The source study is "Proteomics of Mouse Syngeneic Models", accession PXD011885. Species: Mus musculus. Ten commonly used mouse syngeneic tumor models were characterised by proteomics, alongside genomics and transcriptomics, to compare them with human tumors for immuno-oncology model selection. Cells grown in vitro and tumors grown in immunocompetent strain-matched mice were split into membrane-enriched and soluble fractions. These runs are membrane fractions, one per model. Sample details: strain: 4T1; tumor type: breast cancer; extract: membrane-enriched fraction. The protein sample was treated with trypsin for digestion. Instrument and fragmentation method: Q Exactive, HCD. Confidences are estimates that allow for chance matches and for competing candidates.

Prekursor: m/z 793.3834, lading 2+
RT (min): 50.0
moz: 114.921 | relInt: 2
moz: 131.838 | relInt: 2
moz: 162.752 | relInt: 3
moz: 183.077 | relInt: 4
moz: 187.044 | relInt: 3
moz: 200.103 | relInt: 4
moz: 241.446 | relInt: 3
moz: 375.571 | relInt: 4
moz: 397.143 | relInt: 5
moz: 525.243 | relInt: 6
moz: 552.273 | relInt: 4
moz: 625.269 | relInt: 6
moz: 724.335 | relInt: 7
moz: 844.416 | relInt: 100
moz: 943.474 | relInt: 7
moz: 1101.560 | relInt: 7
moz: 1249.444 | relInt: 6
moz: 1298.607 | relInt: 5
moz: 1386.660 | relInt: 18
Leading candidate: AQGGGGGGTVPSGELEGR
How sure: 0.60
Observed mass: 1584.752 Da
Peak identities: b2-NH3 183.077 | b2 200.103 | b9-H2O 625.269 | b10-H2O 724.335 | y8 844.416 | y11 1101.560 | y16 1386.660